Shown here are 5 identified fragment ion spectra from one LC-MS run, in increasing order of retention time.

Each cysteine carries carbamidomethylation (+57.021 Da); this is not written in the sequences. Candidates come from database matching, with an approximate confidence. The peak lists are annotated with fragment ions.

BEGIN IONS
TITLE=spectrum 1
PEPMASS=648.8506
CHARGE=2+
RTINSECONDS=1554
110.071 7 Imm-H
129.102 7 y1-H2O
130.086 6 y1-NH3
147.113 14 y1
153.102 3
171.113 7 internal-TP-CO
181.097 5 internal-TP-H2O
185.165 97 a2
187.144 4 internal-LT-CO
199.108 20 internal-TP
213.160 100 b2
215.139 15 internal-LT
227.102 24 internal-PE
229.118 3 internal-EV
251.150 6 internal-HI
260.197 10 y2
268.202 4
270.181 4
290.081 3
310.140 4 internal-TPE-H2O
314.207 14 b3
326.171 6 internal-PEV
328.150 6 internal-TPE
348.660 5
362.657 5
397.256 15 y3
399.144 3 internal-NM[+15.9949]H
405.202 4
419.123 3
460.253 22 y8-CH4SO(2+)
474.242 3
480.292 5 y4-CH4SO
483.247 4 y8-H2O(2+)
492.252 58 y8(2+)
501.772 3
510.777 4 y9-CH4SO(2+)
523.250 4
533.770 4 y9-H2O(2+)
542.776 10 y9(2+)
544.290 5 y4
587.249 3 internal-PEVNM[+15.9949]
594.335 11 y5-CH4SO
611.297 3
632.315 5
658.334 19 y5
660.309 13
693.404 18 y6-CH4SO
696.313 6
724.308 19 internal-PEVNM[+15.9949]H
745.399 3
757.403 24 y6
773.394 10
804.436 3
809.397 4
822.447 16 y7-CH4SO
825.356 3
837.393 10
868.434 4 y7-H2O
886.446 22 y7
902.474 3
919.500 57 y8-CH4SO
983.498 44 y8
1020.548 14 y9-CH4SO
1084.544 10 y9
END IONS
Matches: {"VLTPEVNM[+15.9949]HIK": "99%"}
Bonds covered: 9 of 10
Observed mass: 1295.687 Da

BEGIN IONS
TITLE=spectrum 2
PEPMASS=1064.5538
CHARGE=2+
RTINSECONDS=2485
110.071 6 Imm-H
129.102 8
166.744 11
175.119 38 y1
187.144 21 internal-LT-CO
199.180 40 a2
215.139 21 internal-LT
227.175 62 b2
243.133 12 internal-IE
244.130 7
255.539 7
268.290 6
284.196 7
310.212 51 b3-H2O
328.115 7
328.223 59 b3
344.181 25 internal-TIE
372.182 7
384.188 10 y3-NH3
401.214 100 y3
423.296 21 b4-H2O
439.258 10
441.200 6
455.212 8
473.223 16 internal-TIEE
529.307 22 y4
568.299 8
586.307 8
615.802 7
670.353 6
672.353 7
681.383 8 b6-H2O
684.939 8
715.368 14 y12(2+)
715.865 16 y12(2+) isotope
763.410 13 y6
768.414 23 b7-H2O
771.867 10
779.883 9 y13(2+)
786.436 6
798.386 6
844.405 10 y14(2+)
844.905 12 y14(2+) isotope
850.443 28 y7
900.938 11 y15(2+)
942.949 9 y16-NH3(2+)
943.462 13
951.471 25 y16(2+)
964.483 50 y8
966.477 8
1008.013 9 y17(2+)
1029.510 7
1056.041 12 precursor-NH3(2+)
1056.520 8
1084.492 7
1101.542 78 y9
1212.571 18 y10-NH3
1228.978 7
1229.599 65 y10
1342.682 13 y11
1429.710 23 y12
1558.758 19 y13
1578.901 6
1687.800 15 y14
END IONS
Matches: {"ILTIEESIQHNSSFKPER": "99%"}
Bonds covered: 15 of 17
Observed mass: 2127.093 Da

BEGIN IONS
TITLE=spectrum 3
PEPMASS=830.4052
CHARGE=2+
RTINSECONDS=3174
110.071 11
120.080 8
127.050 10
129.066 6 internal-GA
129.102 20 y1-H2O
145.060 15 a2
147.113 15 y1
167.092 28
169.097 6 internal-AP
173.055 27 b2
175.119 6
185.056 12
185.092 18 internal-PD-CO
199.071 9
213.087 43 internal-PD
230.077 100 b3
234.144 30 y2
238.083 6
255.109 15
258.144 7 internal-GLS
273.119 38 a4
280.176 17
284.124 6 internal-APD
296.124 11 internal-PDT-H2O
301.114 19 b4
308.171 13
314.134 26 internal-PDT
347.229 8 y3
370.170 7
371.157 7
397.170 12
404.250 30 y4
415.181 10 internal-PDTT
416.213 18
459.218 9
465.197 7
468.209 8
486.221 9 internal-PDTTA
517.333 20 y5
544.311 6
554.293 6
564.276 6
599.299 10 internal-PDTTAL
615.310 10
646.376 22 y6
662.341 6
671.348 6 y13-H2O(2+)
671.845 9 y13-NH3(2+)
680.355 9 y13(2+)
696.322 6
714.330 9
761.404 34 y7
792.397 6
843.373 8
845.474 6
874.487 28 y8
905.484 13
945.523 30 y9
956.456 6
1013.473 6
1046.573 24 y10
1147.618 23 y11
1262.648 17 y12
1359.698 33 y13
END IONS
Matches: {"N[+0.9840]GGAPDTTALDELGLSK": "99%"}
Bonds covered: 15 of 16
Observed mass: 1658.796 Da

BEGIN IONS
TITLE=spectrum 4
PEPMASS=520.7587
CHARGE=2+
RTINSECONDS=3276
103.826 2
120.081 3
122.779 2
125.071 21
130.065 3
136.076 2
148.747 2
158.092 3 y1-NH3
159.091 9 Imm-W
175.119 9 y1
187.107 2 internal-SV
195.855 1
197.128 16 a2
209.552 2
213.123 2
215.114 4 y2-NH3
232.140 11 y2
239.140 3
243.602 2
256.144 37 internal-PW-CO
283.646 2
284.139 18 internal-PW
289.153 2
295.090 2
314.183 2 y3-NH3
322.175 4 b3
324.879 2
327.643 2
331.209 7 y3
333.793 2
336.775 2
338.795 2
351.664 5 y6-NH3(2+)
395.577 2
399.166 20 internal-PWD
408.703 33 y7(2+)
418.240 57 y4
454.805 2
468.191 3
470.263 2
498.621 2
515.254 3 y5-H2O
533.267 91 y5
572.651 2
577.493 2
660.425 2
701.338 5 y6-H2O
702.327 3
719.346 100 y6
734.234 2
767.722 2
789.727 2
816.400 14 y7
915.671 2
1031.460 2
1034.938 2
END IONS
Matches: {"[-17.0265]-QLPWDSVGR": "99%"}
Bonds covered: 7 of 8
Observed mass: 1039.503 Da

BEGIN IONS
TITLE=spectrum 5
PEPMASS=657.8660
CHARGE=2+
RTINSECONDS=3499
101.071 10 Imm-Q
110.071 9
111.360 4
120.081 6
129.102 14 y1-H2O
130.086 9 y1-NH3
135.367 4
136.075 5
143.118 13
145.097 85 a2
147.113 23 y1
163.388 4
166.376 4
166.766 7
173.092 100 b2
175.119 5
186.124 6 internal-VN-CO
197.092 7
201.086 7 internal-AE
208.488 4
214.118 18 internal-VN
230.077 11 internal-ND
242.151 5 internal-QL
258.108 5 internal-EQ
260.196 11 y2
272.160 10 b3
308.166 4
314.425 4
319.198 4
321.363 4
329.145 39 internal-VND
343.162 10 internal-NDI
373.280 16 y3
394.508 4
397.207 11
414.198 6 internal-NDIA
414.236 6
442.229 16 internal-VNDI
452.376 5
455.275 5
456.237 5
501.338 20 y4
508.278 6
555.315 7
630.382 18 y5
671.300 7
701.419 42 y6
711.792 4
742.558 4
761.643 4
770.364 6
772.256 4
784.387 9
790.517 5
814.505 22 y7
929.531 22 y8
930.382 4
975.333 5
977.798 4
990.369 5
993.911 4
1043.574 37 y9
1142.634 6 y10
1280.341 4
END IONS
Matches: {"TAVNDIAEQLLK": "99%"}
Bonds covered: 10 of 11
Observed mass: 1313.717 Da

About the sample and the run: In terms of species, the sample is from Homo sapiens. The sample: clinical group: histologically normal; time: adult; material: liver; extract: basic reversed-phase peptide fractionation; method: basic reversed-phase fractionation, LTQ Orbitrap Velos; fraction: 21. The experiment used HCD for fragmentation.